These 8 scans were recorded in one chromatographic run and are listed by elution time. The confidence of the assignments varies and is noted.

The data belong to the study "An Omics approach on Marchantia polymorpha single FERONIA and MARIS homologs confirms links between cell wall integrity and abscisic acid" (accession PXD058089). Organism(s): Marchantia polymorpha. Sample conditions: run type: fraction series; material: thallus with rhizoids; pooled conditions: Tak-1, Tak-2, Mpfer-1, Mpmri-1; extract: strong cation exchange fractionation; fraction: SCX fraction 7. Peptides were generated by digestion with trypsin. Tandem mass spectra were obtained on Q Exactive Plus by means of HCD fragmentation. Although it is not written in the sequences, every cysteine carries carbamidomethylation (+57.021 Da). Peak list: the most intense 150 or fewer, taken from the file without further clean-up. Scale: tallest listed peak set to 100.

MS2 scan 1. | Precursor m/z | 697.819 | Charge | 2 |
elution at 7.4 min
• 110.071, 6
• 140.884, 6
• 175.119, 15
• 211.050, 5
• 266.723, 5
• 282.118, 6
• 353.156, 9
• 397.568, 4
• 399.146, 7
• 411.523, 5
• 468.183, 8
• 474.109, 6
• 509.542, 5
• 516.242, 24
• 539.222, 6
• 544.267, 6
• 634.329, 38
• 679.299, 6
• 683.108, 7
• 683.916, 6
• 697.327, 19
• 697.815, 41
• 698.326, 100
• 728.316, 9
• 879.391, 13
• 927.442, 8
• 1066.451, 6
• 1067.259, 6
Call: SGHAN(+0.98)AKPDPEDR [99%]
Modifications: deamidation on N5
Formula: C56H87N19O23
Order not fixed by the main ion series: S1-H3, P8-D9, P10-D12
Peaks accounted for: precursor^2 697.815; y4 516.242; y1 175.119; b9 879.391; y6 728.316; b4 353.156; b5 468.183; y8 927.442; b6 539.222; b3 282.118; immonium H 110.071

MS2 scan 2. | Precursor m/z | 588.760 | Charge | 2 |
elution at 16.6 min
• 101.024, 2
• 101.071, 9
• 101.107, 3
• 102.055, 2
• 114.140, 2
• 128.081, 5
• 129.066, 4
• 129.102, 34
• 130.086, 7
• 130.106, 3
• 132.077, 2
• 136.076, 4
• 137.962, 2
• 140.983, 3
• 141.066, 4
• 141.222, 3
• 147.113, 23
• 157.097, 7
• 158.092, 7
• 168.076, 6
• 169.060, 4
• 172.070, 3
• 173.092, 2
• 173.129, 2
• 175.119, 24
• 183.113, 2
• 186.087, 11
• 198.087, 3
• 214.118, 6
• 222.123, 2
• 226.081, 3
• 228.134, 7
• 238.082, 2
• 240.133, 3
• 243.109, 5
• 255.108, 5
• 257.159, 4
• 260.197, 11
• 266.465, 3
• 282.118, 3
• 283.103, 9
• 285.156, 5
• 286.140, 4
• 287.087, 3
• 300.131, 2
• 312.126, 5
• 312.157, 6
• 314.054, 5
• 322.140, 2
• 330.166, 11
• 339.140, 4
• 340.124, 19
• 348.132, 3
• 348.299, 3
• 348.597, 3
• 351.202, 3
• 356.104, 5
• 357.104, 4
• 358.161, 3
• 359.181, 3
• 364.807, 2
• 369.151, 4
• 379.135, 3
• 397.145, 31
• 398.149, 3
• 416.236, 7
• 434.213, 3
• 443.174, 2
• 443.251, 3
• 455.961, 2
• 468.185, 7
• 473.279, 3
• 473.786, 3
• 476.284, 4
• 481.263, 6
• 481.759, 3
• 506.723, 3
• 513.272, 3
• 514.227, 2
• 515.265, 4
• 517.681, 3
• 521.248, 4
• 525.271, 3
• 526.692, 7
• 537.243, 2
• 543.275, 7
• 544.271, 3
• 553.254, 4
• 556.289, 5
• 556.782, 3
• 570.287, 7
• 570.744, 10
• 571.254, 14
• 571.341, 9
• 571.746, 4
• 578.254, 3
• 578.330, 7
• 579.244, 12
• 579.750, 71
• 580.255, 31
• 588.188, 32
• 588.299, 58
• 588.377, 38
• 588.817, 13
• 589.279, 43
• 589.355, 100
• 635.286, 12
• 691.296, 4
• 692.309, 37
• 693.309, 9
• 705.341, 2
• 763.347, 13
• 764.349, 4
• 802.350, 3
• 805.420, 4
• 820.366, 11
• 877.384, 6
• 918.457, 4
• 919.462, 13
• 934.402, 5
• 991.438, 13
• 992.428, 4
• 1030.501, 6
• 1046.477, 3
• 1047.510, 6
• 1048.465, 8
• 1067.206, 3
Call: QGGGGGAGGGSGW(+15.99)R [75%]
Peaks accounted for: precursor-18^2 579.750; y7 692.309; b6-17 397.145; precursor-18^2 M+1 580.255; y1 175.119; b5-17 340.124; y8 763.347; y12 991.438; y6 635.286; y9 820.366; b2 186.087; a1 101.071; b4-17 283.103; y7 M+1 693.309; y13 1048.465; b7-17 468.185; a2 158.092; b2-18 168.076; y10 877.384; y11 934.402; b3 243.109; int. GA 129.066; y8 M+1 764.349; b2-17 169.060; b5-18 339.140; y4 521.248; int. GGG 172.070; y3 434.213; y9-18 802.350; y2-18 359.181; b6-17 M+1 398.149; b4-18 282.118; b3-17 226.081; b4 300.131

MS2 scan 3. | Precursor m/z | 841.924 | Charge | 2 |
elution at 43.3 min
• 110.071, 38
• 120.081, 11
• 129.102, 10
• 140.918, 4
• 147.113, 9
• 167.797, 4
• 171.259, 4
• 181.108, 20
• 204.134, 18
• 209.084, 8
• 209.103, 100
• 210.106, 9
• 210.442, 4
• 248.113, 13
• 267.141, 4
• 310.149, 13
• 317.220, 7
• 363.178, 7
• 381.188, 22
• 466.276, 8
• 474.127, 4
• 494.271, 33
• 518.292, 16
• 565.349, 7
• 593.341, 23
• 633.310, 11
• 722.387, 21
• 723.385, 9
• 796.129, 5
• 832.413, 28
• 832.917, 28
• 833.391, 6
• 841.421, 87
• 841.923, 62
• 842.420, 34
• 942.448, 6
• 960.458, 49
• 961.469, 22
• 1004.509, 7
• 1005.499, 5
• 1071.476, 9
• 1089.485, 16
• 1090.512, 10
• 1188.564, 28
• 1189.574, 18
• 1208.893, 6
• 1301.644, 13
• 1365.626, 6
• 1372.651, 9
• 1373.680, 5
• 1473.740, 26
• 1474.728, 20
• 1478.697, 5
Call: HATAIVEPTEDGGSIGK at M+1 [99%]
Modifications: none
Formula: C71H116N20O27
Order not fixed by the main ion series: H1-A2, P8-E10, G12-S14
Peaks accounted for: b2 209.103; precursor^2 841.421; precursor^2 M+1 841.923; y10 960.458; immonium H 110.071; precursor^2 M+2 842.420; b5 494.271; precursor-18^2 832.413; precursor-18^2 M+1 832.917; y12 1188.564; y15 1473.740; b6 593.341; y10 M+1 961.469; b4 381.188; b7 722.387; a2 181.108; y12 M+1 1189.574; y2 204.134; y11 1089.485; y6 518.292; b3 310.149; y13 1301.644; y7 633.310; y1-18 129.102; y11-18 1071.476; b7 M+1 723.385; y1 147.113; b2 M+1 210.106; a5 466.276; b4-18 363.178; y3 317.220; b14 1365.626; y10-18 942.448; b15 1478.697

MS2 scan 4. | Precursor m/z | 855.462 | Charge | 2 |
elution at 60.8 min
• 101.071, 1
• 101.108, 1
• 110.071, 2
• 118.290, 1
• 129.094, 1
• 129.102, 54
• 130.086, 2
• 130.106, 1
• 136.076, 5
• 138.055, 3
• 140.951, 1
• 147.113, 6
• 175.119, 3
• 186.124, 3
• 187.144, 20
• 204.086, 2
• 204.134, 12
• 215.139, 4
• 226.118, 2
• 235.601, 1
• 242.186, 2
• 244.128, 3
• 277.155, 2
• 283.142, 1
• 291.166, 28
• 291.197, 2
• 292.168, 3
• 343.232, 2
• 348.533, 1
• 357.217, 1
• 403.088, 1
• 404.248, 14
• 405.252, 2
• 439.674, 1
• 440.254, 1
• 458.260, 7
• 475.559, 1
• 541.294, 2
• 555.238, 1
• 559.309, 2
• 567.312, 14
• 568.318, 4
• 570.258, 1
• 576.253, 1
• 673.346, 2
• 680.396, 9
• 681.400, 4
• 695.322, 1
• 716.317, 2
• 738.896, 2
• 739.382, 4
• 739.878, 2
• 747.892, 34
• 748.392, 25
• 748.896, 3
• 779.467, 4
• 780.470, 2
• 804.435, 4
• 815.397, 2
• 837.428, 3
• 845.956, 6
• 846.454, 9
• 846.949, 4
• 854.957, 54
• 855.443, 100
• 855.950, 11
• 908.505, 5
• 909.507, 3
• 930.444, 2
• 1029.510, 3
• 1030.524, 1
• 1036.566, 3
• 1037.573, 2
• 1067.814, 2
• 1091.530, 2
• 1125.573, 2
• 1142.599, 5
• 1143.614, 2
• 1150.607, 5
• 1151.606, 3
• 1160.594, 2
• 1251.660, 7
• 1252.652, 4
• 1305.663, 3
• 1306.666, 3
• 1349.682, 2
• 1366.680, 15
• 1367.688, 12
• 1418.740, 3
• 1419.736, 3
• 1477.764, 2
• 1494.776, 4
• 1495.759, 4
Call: TLKDTNQEVLYLSGK at M+1 [99%]
Modifications: none
Formula: C75H125N19O26
Order not fixed by the main ion series: none
Peaks accounted for: precursor^2 854.957; y1-18 129.102; y13^2 747.892; y3 291.166; y13^2 M+1 748.392; a2 187.144; y12 1366.680; y4 404.248; y5 567.312; y12 M+1 1367.688; y2 204.134; precursor-17^2 846.454; y6 680.396; b4 458.260; y11 1251.660; y1 147.113; precursor-18^2 845.956; b10 1142.599; immonium Y 136.076; y8 908.505; y10 1150.607; y7 779.467; y11 M+1 1252.652; y14^2 804.435; precursor-17^2 M+1 846.949; y13-17^2 739.382; y13 1494.776; b2 215.139; y5 M+1 568.318; y6 M+1 681.400; b12 1418.740; y10 M+1 1151.606; b11 1305.663; b9 1029.510; y13^2 M+2 748.896; y8 M+1 909.507; int. KD 244.128; b11 M+1 1306.666; b12 M+1 1419.736; y9 1036.566; y2-18 186.124; y3 M+1 292.168; b8 930.444; y1-17 130.086; b6 673.346; y13-17^2 M+1 739.878; y9 M+1 1037.573; b5 559.309; y4 M+1 405.252; y7 M+1 780.470; b3 343.232; int. LK 242.186; b10-17 1125.573; y13-18^2 738.896; y13-17 1477.764; int. LY 277.155; b5-18 541.294; y1-18 M+1 130.106; b4-18 440.254; immonium K 101.108; immonium Q 101.071

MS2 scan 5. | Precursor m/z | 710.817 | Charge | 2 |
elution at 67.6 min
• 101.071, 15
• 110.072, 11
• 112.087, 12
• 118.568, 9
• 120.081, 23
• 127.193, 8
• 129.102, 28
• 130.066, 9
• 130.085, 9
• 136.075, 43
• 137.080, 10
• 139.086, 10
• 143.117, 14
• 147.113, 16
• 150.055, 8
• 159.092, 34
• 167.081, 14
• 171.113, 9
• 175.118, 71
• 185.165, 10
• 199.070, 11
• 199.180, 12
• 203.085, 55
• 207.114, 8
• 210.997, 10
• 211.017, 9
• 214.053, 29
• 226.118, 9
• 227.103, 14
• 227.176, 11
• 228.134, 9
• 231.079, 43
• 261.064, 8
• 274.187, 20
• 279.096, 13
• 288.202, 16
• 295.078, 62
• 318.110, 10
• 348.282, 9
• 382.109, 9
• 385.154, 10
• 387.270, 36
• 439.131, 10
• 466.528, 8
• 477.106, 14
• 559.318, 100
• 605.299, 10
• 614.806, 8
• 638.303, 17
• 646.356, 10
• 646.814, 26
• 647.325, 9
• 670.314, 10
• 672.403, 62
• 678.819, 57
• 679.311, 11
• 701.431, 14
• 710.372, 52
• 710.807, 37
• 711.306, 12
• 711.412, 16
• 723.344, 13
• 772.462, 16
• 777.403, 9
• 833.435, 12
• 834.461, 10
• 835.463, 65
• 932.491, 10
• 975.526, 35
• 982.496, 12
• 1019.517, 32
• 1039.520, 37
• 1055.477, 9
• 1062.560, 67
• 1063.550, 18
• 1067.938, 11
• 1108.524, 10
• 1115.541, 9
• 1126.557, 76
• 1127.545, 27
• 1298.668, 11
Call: MM(+31.99)SGM(+15.99)YLGDLVR [55%]; else M(+31.99)MSGM(+15.99)YLGDLVR [35%]
Peaks accounted for, taking the likeliest candidate: y5 559.318; y10 1126.557; y1 175.118; y10-64 1062.560; y7 835.463; b2 295.078; y6 672.403; precursor-64^2 678.819; immonium Y 136.075; y9 1039.520; y3 387.270; y9-64 975.526; y2 274.187; y8 982.496; immonium R-17 112.087; b4 439.131; immonium Y M+1 137.080; b3 382.109

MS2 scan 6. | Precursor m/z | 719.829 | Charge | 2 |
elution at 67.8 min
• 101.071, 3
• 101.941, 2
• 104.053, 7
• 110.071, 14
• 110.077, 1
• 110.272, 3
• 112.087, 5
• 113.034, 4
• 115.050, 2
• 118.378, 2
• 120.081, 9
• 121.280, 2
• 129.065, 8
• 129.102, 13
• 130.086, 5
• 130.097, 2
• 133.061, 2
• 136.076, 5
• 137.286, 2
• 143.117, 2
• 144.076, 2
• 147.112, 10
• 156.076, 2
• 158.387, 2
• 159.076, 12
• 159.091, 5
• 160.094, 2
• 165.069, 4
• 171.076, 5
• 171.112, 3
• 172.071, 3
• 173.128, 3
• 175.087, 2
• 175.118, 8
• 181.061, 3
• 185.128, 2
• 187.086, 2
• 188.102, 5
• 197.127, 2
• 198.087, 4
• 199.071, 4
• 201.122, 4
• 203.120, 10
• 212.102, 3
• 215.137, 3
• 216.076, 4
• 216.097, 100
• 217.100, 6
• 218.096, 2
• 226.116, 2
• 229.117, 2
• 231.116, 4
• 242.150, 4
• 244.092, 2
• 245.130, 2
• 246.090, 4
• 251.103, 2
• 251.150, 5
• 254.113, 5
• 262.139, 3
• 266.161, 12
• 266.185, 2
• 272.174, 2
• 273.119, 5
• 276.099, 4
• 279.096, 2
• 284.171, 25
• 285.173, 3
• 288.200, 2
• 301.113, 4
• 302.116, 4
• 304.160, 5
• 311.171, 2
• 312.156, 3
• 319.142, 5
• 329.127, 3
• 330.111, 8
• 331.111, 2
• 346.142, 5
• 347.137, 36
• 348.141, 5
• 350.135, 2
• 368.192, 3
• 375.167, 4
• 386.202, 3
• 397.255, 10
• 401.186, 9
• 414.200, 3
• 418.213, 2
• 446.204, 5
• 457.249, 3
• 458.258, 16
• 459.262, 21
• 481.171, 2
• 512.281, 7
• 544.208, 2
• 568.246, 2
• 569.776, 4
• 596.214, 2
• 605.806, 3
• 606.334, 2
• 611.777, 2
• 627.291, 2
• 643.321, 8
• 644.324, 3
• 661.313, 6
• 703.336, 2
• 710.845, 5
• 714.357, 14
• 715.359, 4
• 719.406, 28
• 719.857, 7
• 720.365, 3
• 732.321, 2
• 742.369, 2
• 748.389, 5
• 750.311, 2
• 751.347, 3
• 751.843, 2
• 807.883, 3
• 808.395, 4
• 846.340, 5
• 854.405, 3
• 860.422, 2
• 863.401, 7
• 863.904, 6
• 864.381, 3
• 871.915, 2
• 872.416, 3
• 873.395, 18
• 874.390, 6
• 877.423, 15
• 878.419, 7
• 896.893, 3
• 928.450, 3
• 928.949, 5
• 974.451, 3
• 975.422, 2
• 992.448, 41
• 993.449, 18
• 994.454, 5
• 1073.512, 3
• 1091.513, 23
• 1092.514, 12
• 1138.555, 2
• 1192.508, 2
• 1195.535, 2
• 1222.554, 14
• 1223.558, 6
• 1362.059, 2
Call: TNMVDYAMDIHK at M+1 [99%]
Modifications: none
Formula: C61H96N16O20S2
Order not fixed by the main ion series: T1-N2
Peaks accounted for: b2 216.097; y8 992.448; b3 347.137; y2 284.171; y9 1091.513; y8 M+1 993.449; y7 877.423; y10 1222.554; immonium H 110.071; y6 714.357; y1-18 129.102; y9 M+1 1092.514; y2-18 266.161; y3 397.255; y1 147.112; int. MV-28 203.120; b3-17 330.111; y5 643.321; immonium M 104.053; y7 M+1 878.419; y4 512.281; b2 M+1 217.100; y10 M+1 1223.558; a2 188.102; a3 319.142; int. IH 251.150; int. MVD 346.142; y1-17 130.086; b3 M+1 348.141; y8 M+2 994.454; b4 446.204; immonium Y 136.076; int. DI-28 201.122; b2-17 199.071; y6 M+1 715.359; b2-18 198.087; int. MV 231.116; int. NM 246.090; b3-18 329.127; y5 M+1 644.324; y2 M+1 285.173; y9-18 1073.512; int. DYAM 481.171; y8-17 975.422; b5-17 544.208; int. DI 229.117; int. NM-28 218.096; int. DYA 350.135; y10^2 611.777; b3-17 M+1 331.111; int. DY-28 251.103; int. DY 279.096; a4 418.213

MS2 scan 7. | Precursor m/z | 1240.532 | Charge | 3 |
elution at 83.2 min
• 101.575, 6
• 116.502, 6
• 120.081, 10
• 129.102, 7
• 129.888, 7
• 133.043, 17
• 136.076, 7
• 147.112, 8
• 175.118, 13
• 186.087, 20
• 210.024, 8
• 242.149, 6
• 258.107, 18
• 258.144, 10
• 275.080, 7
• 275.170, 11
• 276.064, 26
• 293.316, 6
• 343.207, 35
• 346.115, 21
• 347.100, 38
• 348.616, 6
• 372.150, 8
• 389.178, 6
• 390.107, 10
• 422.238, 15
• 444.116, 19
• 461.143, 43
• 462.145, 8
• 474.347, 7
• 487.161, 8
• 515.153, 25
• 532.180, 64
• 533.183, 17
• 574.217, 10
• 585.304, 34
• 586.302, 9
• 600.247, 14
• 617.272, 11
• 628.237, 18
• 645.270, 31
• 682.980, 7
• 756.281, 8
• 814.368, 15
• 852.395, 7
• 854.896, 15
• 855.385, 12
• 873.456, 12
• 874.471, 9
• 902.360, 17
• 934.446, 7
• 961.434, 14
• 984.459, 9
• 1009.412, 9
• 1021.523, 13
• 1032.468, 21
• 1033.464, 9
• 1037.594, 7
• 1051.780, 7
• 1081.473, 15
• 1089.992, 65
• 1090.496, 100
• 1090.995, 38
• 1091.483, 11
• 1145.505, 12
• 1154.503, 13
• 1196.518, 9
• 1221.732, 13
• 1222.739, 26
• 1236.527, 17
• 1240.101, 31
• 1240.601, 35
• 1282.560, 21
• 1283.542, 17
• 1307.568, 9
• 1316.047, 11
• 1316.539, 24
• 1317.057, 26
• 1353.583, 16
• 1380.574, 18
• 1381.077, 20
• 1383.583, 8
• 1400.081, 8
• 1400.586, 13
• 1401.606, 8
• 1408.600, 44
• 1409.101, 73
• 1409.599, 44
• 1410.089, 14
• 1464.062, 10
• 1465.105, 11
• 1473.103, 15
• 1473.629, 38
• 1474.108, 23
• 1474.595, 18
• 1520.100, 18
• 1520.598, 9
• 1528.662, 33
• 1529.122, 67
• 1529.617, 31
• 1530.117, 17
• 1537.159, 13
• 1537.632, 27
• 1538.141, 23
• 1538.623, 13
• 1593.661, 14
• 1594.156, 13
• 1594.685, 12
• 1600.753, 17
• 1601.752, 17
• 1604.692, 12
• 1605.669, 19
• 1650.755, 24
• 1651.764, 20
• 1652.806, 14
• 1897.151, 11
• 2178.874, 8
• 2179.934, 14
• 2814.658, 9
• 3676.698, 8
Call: ANCDAIQEGGACYEPNTYVNHASYAFNDYFQK at M+2 [98%]
Modifications: only the fixed ones
Formula: C162H225N43O55S2
Order not fixed by the main ion series: A1-N2, G9-A11, C12-Y13, P15-N16, T17-Y18, N20-H21, S23-Y24, N27-D28
Peaks accounted for: y18^2 M+1 1090.496; y24^2 M+1 1409.101; y18^2 1089.992; b5 532.180; y24^2 1408.600; y24^2 M+2 1409.599; b4 461.143; int. CDA 347.100; y18^2 M+2 1090.995; y12-17 1473.629; y4 585.304; y26-17^2 1528.662; b6 645.270; int. CD 276.064; b5-17 515.153; y21^2 M+1 1316.539; b3 346.115; y10 1282.560; y8 1032.468; b2 186.087; b4-17 444.116; int. QE 258.107; b6-17 628.237; immonium C(cam) 133.043; b5 M+1 533.183; b8 902.360; y11 1353.583; y25^2 1473.103; y6 814.368; y3 422.238; y18-17^2 1081.473; y7 961.434; y24^2 M+3 1410.089; y27^2 1593.661; y26^2 1537.159; y19^2 1154.503; y27^2 M+1 1594.156; y24-17^2 M+1 1400.586; y19-18^2 1145.505; y13 1604.692; a6 617.272; y21^2 1316.047; y2 275.170; y2-17 258.144; immonium F 120.081; int. NCD 390.107; y8 M+1 1033.464; y21-17^2 1307.568; y16^2 984.459; y4 M+1 586.302; int. QEGG 372.150; y24-17^2 1400.081; y1 147.112; b7-17 756.281; b4 M+1 462.145; int. NC 275.080; immonium Y 136.076; y1-18 129.102; y14^2 852.395; int. IQ 242.149

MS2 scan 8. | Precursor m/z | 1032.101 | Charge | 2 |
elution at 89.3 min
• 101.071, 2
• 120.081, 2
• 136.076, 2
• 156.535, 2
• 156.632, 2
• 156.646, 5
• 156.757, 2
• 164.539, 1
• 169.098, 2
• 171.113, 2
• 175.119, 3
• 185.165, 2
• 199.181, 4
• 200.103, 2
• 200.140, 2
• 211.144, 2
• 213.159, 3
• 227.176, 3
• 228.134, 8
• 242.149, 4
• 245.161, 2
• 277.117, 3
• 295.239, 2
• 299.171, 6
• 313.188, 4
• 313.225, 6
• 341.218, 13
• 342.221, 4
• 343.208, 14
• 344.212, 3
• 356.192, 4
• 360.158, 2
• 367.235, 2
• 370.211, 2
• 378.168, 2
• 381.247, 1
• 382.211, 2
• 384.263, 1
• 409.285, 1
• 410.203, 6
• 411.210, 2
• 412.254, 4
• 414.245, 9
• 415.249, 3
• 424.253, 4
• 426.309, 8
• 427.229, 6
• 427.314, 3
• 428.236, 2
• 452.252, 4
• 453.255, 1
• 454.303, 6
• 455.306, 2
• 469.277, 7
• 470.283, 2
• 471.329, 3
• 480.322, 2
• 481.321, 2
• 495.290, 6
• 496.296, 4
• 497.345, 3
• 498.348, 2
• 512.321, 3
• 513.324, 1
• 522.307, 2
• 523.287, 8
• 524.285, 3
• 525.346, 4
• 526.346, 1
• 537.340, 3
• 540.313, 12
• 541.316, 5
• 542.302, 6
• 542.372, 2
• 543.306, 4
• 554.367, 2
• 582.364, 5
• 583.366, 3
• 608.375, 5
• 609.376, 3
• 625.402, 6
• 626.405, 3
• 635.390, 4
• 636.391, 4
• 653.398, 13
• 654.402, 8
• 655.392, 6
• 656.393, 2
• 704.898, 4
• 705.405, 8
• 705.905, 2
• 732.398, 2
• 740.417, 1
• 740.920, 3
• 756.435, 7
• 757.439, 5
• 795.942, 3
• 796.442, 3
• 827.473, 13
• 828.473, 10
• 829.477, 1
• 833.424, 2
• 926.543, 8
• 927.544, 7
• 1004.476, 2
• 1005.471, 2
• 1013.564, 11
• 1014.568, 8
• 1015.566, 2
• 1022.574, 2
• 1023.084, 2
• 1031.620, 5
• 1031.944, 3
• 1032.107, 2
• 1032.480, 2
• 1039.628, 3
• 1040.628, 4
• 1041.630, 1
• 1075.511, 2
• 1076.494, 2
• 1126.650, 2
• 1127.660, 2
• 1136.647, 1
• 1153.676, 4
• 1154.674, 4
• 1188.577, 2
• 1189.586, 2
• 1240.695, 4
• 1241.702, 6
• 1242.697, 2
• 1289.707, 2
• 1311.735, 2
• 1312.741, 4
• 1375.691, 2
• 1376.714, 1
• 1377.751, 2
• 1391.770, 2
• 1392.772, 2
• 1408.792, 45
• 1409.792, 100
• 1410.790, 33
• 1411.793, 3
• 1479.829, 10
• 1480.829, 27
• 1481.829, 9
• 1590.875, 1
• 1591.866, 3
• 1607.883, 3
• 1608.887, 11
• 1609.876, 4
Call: LLGGLQAPASNLVATLQAPAR at M+2 [99%]
Modifications: none
Formula: C91H157N27O27
Order not fixed by the main ion series: P19-A20
Peaks accounted for: y14 M+1 1409.792; y14 1408.792; y14 M+2 1410.790; y15 M+1 1480.829; y3 343.208; b7 653.398; y8 827.473; b4 341.218; y16 M+1 1608.887; y8 M+1 828.473; y15 1479.829; y15 M+2 1481.829; y4 414.245; int. LGG 228.134; a5 426.309; y14^2 M+1 705.405; b7 M+1 654.402; y9 926.543; y9 M+1 927.544; y7 756.435; y12 M+1 1241.702; y5 542.302; a7 625.402; y6 655.392; int. GLQ 299.171; b5 454.303; a4 313.225; b6 582.364; y7 M+1 757.439; y14^2 704.898; int. GGLQ 356.192; b7-18 635.390; b4 M+1 342.221; b7-18 M+1 636.391; y12 1240.695; y10 M+1 1040.628; y11 M+1 1154.674; y13 M+1 1312.741; a2 199.181; int. LQA 313.188; y11 1153.676; y5 M+1 543.306; y1 175.119; y3 M+1 344.212; y4 M+1 415.249; y10 1039.628; a7 M+1 626.405; b2 227.176; y16 1607.883; b6 M+1 583.366; y16-17 M+1 1591.866; a5 M+1 427.314; y14 M+3 1411.793; y16-17^2 795.942; y15^2 M+1 740.920; y16-17^2 M+1 796.442; y14-17 1391.770; y6 M+1 656.393; y14^2 M+2 705.905; b5 M+1 455.306; a6 554.367; y13 1311.735; b11 1022.574; y14-17 M+1 1392.772; y12 M+2 1242.697; immonium Q 101.071; int. GLQA 370.211; y16-17 1590.875; y10 M+2 1041.630; y8 M+2 829.477; y15^2 740.417; y11-17 1136.647